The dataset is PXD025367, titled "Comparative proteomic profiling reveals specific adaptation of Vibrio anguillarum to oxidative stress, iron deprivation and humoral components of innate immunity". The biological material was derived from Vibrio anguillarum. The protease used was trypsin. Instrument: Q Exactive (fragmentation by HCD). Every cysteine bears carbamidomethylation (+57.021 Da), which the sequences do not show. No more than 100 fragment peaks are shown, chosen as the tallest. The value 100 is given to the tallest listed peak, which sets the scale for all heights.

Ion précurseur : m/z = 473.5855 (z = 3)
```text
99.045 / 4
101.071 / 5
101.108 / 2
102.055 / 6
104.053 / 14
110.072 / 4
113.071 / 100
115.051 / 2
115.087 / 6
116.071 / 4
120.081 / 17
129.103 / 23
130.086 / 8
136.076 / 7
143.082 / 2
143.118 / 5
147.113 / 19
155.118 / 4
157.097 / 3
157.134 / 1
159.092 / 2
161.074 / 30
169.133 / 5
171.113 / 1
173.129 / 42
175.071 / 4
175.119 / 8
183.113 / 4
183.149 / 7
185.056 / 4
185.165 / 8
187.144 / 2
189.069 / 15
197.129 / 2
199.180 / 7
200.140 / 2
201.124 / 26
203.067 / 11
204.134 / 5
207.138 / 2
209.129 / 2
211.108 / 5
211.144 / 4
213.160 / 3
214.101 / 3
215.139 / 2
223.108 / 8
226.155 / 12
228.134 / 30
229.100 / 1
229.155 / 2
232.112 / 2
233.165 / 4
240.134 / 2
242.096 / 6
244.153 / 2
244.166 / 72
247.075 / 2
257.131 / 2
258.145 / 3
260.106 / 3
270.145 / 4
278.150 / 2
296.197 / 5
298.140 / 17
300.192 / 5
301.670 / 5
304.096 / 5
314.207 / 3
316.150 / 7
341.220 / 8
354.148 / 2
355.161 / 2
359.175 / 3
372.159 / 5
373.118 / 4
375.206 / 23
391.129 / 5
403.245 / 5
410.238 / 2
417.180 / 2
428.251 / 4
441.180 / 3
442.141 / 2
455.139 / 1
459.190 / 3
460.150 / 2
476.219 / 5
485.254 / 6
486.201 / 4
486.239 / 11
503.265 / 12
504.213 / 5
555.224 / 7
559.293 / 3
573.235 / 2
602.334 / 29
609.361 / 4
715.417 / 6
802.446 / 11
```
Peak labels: y(1) 147.113; y(2) 244.166; y(3) 375.206; y(4) 503.265; y(5) 602.334; y(5)^2 301.670; y(6) 715.417; y(7) 802.446; b(2) 189.069; b(3) 304.096; b(4) 391.129; b(5) 504.213; y(1)-H2O 129.103; y(1)-NH3 130.086; y(2)-H2O 226.155; y(4)-H2O 485.254; y(4)-NH3 486.239; b(4)-H2O 373.118; b(5)-H2O 486.201; a(2) 161.074; a(5) 476.219; int(SLL-H2O) 296.197; int(DSL-H2O) 298.140; int(SIV) 300.192; int(SLL) 314.207; int(DSL) 316.150; int(IVQ) 341.220; int(VQM) 359.175; int(SIVQ) 428.251; immonium Q 101.071; immonium K 101.108; immonium M 104.053
Best hit: GMDSLLSIVQMPK
ID confidence: 99%
Monoisotopic mass: 1417.7309 Da
Mass error: +2.6 ppm
Bonds covered: 11 of 12
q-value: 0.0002
Protein match: N5-carboxyaminoimidazole ribonucleotide mutase (purE, A0A1Q1LCW8)
Protein positions: 93-105
Taxon: Vibrio anguillarum
Residues the ladder does not order: G1-M2